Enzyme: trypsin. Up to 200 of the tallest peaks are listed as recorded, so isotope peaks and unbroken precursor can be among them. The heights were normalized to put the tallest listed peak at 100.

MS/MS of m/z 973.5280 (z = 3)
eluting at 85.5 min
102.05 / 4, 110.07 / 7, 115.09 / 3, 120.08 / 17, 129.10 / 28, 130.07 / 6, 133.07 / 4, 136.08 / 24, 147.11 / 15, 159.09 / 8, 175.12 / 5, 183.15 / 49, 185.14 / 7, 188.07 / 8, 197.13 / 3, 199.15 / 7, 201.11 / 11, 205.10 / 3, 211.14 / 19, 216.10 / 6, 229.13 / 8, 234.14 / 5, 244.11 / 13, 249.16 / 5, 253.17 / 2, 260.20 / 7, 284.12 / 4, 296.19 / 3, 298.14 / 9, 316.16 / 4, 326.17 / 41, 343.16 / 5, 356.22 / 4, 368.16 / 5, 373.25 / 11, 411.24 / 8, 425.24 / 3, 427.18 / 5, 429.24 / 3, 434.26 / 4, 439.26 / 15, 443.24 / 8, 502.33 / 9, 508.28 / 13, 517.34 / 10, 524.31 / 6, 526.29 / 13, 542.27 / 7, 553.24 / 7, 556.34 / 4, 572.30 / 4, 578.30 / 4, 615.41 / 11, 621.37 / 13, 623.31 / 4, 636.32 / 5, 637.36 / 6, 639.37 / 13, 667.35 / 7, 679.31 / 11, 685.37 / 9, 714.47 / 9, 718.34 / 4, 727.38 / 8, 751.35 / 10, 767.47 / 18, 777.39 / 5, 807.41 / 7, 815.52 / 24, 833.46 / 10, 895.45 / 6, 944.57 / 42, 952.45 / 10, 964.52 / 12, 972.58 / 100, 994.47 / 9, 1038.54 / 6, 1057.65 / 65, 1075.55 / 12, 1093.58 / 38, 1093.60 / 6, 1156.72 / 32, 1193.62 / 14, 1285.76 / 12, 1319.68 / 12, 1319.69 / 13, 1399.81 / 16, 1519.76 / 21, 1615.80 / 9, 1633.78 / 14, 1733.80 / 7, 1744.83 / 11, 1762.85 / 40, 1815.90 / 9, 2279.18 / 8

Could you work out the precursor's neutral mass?
That works out to 2917.562 Da: (m/z − 1.00728) × 3.

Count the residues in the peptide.
Residues: 26.

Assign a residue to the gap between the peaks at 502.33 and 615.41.
A difference of 113.08 is observed; it matches leucine or isoleucine (L/I), residue mass 113.08.

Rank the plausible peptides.
- PIDLSLKPNDPEAENEVLETVLELIK	confident

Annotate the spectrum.
147.11 [y1] | 260.20 [y2] | 502.33 [y4] | 615.41 [y5] | 714.47 [y6] | 815.52 [y7] | 944.57 [y8] | 1057.65 [y9] | 1156.72 [y10] | 1285.76 [y11] | 1399.81 [y12] | 211.14 [b2] | 326.17 [b3] | 439.26 [b4] | 526.29 [b5] | 639.37 [b6] | 767.47 [b7] | 1093.60 [b10] | 1319.69 [b12] | 1519.76 [b14] | 1633.78 [b15] | 1762.85 [b16] | 129.10 [y1-H2O] | 508.28 [b5-H2O] | 621.37 [b6-H2O] | 1615.80 [b15-H2O] | 1744.83 [b16-H2O] | 183.15 [a2] | 298.14 [PEA internal] | 343.16 [NEV internal] | 356.22 [LEL internal] | 427.18 [PEAE internal] | 429.24 [IDLS internal]